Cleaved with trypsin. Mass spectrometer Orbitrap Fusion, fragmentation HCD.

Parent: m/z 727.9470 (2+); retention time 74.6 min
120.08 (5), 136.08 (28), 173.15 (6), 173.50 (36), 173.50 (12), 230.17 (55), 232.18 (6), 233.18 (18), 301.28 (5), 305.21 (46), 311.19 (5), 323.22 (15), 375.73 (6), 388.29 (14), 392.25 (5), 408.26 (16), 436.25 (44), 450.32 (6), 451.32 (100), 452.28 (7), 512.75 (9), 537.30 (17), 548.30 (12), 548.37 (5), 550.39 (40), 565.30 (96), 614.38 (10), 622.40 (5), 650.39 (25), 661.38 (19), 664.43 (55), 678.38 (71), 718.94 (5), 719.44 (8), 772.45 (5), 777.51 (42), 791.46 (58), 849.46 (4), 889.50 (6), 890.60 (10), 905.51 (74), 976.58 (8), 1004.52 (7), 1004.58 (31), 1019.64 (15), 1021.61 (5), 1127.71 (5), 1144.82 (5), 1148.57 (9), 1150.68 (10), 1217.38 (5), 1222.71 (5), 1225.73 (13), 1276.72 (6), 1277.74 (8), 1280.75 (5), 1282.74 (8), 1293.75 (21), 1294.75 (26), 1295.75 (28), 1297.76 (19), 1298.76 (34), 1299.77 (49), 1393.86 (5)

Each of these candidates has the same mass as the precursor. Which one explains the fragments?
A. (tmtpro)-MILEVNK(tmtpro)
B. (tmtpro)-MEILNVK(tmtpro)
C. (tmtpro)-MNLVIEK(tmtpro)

(tmtpro)-MEILNVK(tmtpro), labeled B. A count of matched b and y ions gives 6 for A, 12 for B and 4 for C.

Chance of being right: 99%
Annotated peaks:
  451.32 y(1)
  550.39 y(2)
  664.43 y(3)
  777.51 y(4)
  890.60 y(5)
  1019.64 y(6)
  436.25 b(1)
  565.30 b(2)
  678.38 b(3)
  791.46 b(4)
  905.51 b(5)
  1004.58 b(6)
  408.26 a(1)
  537.30 a(2)
  650.39 a(3)
  976.58 a(6)
  718.94 precursor-H2O++
  719.44 precursor-NH3++
  305.21 whole tag